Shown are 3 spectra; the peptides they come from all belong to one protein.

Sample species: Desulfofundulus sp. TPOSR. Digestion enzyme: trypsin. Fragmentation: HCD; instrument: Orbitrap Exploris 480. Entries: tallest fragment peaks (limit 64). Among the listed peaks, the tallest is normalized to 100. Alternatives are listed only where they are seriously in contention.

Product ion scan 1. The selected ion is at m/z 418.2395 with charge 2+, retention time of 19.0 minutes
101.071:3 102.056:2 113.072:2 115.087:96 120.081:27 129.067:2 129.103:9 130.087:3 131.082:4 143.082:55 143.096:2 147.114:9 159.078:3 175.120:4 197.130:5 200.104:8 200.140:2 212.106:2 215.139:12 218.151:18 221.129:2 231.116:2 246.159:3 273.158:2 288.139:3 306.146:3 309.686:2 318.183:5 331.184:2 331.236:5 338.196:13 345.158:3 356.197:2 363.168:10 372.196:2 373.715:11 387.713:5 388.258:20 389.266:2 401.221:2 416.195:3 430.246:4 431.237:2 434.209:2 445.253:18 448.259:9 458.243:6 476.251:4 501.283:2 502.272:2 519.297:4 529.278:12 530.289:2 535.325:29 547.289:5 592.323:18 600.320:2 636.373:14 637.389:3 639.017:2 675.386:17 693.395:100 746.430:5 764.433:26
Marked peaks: 147.114 y1 +K | 218.151 y2 +A | 331.236 y3 +L | 388.258 y4 +G | 535.325 y5 +F | 636.373 y6 +T | 693.395 y7 +G | 764.433 y8 +A | 143.082 b2 +AA | 200.104 b3 +G | 129.103 y1-H2O | 130.087 y1-NH3 | 200.140 y2-H2O | 309.686 y6-H2O^2+ | 675.386 y7-H2O | 338.196 y7-H2O^2+ | 746.430 y8-H2O | 373.715 y8-H2O^2+ | 600.320 b7-H2O | 115.087 a2 | 101.071 internal AG-CO | 129.067 internal AG | 131.082 internal GT-CO | 159.078 internal GT | 306.146 internal GTF | 318.183 internal FGL | 363.168 internal GTFG | 120.081 immonium F
Call: AAGTFGLAK, probability 0.99

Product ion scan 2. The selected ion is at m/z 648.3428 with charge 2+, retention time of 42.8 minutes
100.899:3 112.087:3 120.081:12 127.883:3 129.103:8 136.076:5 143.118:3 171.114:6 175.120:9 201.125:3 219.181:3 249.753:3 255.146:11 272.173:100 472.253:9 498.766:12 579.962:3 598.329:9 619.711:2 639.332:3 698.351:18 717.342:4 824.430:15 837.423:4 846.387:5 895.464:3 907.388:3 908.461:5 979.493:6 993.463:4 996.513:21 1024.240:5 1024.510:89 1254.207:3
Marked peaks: 175.120 y1 +R | 272.173 y2 +P | 472.253 y4 +AE | 698.351 y6 +PE | 498.766 y9^2+ +AAR | 171.114 b2 +VA | 598.329 b6 | 824.430 b8 +PE | 895.464 b9 +A | 1024.510 b10 +E | 255.146 y2-NH3 | 837.423 y7-NH3 | 908.461 y8-NH3 | 979.493 y9-NH3 | 143.118 a2 | 996.513 a10 | 639.332 prec-H2O^2+ | 112.087 immonium R-NH3
Call: VAEAARPEAEPR, probability 0.99

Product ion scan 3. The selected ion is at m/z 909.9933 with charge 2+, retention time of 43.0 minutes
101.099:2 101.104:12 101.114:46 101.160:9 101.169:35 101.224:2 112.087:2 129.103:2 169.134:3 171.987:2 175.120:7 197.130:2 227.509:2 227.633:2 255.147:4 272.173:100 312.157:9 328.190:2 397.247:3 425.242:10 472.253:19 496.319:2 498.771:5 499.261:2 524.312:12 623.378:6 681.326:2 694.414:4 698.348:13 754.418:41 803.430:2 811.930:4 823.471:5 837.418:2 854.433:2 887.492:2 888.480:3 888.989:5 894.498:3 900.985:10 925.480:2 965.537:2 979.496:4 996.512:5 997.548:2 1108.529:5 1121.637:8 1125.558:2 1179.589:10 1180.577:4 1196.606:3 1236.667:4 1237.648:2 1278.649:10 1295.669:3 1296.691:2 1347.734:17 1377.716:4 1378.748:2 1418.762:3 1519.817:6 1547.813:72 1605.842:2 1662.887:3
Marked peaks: 175.120 y1 +R | 272.173 y2 +P | 472.253 y4 +AE | 698.348 y6 +PE | 925.480 y8 +AR | 996.512 y9 +A | 498.771 y9^2+ | 1125.558 y10 +E | 1196.606 y11 +A | 1295.669 y12 +V | 754.418 y14^2+ +LV | 811.930 y15^2+ +D | 197.130 b2 +PV | 312.157 b3 +D | 425.242 b4 +L | 524.312 b5 +V | 623.378 b6 +V | 694.414 b7 +A | 823.471 b8 +E | 894.498 b9 +A | 965.537 b10 +A | 1121.637 b11 +R | 1347.734 b13 +PE | 1418.762 b14 +A | 1547.813 b15 +E | 255.147 y2-NH3 | 681.326 y6-NH3 | 837.418 y7-NH3 | 979.496 y9-NH3 | 1108.529 y10-NH3 | 1179.589 y11-NH3 | 1278.649 y12-NH3 | 1377.716 y13-NH3 | 1605.842 y15-NH3 | 803.430 y15-NH3^2+ | 169.134 a2 | 397.247 a4 | 1519.817 a15 | 900.985 prec-H2O^2+ | 328.190 internal VDL | 112.087 immonium R-NH3
Call: PVDLVVAEAARPEAEPR, probability 0.99

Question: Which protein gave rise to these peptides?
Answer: Phosphoglycerate kinase (pgk, A0A1M6C497, Desulfofundulus thermosubterraneus).

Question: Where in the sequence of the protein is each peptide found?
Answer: PVDLVVAEAARPEAEPR (263-279), VAEAARPEAEPR (268-279), AAGTFGLAK (328-336).

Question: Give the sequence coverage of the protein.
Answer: The coverage comes to 26 of 395 residues, or 7%.